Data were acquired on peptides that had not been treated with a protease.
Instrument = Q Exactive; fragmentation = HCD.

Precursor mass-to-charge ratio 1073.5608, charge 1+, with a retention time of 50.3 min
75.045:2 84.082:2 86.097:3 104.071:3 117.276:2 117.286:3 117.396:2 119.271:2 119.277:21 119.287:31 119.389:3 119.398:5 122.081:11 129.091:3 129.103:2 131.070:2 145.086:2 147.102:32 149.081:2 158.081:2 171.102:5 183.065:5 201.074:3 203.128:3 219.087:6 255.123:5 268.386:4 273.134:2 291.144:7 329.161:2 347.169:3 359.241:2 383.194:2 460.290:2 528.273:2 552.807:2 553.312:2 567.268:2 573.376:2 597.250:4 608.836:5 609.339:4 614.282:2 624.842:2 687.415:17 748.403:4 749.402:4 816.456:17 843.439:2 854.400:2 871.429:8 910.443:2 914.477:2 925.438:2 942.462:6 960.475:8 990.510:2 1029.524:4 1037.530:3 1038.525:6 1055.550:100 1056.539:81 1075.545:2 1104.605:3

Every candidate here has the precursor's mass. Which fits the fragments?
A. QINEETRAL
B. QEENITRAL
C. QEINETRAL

B - QEENITRAL. Ion types: b and y; matched: 5 for A, 8 for B and 6 for C.

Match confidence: 99%
Matched peaks: Imm-L/I 86.097 | y3 359.241 | y4 460.290 | y5 573.376 | b5-NH3 597.250 | b5 614.282 | y6 687.415 | y7 816.456 | a7 843.439 | b7-NH3 854.400 | b7 871.429 | a8 914.477 | b8-NH3 925.438 | b8 942.462 | precursor-H2O 1055.550 | precursor-NH3 1056.539